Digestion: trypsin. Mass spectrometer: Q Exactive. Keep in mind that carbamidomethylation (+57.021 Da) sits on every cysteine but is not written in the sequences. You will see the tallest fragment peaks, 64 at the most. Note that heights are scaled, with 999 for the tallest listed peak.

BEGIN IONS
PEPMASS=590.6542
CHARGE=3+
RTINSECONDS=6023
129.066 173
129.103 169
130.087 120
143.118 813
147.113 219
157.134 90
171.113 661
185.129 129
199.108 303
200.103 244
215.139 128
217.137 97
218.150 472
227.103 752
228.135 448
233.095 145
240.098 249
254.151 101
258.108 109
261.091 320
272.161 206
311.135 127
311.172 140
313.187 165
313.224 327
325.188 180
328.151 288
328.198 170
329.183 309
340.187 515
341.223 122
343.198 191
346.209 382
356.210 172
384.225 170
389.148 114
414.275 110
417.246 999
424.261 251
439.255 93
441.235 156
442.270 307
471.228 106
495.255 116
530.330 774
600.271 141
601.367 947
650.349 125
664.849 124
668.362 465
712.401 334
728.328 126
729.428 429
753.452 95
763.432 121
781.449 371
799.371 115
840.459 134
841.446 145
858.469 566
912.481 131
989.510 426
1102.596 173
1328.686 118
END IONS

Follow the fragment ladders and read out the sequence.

The 3+ precursor ion, m/z 590.6542, has neutral mass 1768.941 Da.

From the C-terminus, the y series, with water plus one proton (19.018) as its origin:
y1 147.113: +128.095 = K
y2 218.150: +71.037 = A
y3 346.209: +128.059 = Q
y4 417.246: +71.037 = A
y5 530.330: +113.084 = L/I
y6 601.367: +71.037 = A
y7 729.428: +128.061 = Q
y8 858.469: +129.041 = E
y9 989.510: +131.041 = M
y10 1102.596: +113.086 = L/I
y12 1328.686: +226.090 = tentatively E + P, order unknown
From: last y ion; to: whole peptide (MH+); difference: 441.26 = an unresolved gap

Series: b; read from: N-terminus; start: a proton (1.007):
b2 171.113: +170.106 = tentatively A + V, or G + L/I, order unknown
b3 228.135: +57.022 = G
b5 442.270: +214.135 = tentatively L/I + T, order unknown
b7 668.362: +226.092 = tentatively E + P, order unknown
b8 781.449: +113.087 = L/I
b9 912.481: +131.032 = M

So far the sequence reads <170.106>G<214.135><226.092>LMEQALAQAK, with masses in place of the unread parts. L = Leu or Ile.

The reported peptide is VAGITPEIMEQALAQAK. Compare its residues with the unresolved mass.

170.106: VA, 170.106 by calculation
214.135: IT, 214.132 by calculation
226.092: PE, 226.095 by calculation
Peptide mass: 1768.939 Da (calculated).

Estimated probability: 99%
Interpreted peaks:
mz,ion
417.25,y4+
601.37,y6+
143.12,a2+
530.33,y5+
227.10,int(PE)
171.11,b2+
858.47,y8+
340.19,int(PEI)
218.15,y2+
668.36,b7+
228.14,b3+
729.43,y7+
989.51,y9+
346.21,y3+
781.45,b8+
712.40,y7-NH3+
261.09,int(ME)
329.18,y3-NH3+
442.27,b5+
199.11,int(TP)
328.15,int(TPE)
424.26,b5-H2O+
240.10,int(EQ-H2O)
200.10,int(QA)
147.11,y1+
272.16,int(GIT)
343.20,int(AGIT)
1102.60,y10+
129.07,int(AG)
384.23,int(QALA)
328.20,y3-H2O+
129.10,y1-H2O+
313.19,int(QAL)
441.24,int(ITPE)
841.45,y8-NH3+
233.10,int(ME-CO)
600.27,int(PEIME)
840.46,y8-H2O+
912.48,b9+
185.13,int(AL)
215.14,int(IT)
728.33,int(PEIMEQ)
650.35,b7-H2O+
664.85,y12++
763.43,b8-H2O+
130.09,y1-NH3+
1328.69,y12+
495.26,y9++
389.15,int(MEQ)
258.11,int(EQ)
471.23,int(PEIM)
254.15,int(GIT-H2O)
753.45,a8+
157.13,int(AL-CO)